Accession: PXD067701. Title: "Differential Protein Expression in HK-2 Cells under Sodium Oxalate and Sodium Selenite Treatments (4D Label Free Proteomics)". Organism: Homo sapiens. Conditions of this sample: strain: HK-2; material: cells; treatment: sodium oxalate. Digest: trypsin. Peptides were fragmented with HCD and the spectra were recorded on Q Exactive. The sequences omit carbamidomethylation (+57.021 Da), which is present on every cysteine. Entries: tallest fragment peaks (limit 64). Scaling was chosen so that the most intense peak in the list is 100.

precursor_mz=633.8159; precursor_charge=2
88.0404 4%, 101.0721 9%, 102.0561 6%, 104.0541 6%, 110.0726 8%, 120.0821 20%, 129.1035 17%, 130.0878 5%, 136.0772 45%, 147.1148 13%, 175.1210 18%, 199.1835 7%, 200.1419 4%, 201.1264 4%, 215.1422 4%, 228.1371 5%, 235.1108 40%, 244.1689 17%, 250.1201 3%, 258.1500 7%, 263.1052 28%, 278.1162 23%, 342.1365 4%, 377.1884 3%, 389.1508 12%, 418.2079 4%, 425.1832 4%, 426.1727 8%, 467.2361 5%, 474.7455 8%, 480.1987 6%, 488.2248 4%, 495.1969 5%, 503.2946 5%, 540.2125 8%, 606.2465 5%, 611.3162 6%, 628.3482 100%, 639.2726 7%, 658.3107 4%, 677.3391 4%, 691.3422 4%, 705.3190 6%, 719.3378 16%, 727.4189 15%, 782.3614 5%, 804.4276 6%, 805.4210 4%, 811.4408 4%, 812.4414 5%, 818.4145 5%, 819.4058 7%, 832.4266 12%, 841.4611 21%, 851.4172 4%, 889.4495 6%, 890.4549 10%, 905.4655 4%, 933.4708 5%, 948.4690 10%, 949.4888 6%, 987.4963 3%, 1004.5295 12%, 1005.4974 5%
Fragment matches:
175.1210 → y1+ +R
418.2079 → y3+ +QD
628.3482 → y5+ +PI
727.4189 → y6+ +V
841.4611 → y7+ +N
1004.5295 → y8+ +Y
263.1052 → b2+ +DF
426.1727 → b3+ +Y
540.2125 → b4+ +N
611.3162 → y5-NH3+
987.4963 → y8-NH3+
88.0404 → a1+
235.1108 → a2+
250.1201 → internal YN-CO
278.1162 → internal YN
377.1884 → internal YNV
425.1832 → internal FYN
101.0721 → Imm-Q
120.0821 → Imm-F
136.0772 → Imm-Y
Sequences that fit:
1. DFYNVPIQDR | 99%
Modifications: none
Calculated mass: 1265.6041 Da
Precursor mass error: +10.4 ppm
Backbone bonds with an ion: 6 of 9
Measured neutral mass: 1265.617 Da
Order not shown by the fragments: D1-F2, P6-I7, Q8-D9